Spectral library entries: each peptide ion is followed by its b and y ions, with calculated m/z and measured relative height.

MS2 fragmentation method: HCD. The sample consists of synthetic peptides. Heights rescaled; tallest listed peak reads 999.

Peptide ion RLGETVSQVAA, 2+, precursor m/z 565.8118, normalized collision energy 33
161.09 370 y2
260.16 50 y3
279.16 20 b5++
328.69 160 b6++
372.21 130 b7++
436.24 70 b8++
456.26 60 b4
485.77 110 b9++
521.29 10 b10++
557.30 280 b5
656.37 380 b6
743.40 120 b7
871.46 999 b8
970.53 230 b9

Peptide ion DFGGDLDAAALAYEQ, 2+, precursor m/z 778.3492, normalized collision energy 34
147.08 999 y1
263.10 180 b2
276.12 150 y2
377.15 230 b4
439.18 130 y3
492.17 160 b5
605.26 170 b6
720.28 80 b7
791.32 160 b8
862.36 310 b9
933.39 430 b10
1046.48 180 b11
1117.52 160 b12

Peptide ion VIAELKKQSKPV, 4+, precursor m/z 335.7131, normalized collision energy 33
213.16 40 b2
215.14 999 y2
343.23 30 y3
343.71 20 y6++
407.76 80 y7++
408.26 30 b11+++
430.27 30 y4
455.79 10 b8++
464.30 80 y8++
528.82 30 y9++
558.32 30 y5
564.34 100 y10++
686.42 110 y6
814.51 40 y7
927.60 10 y8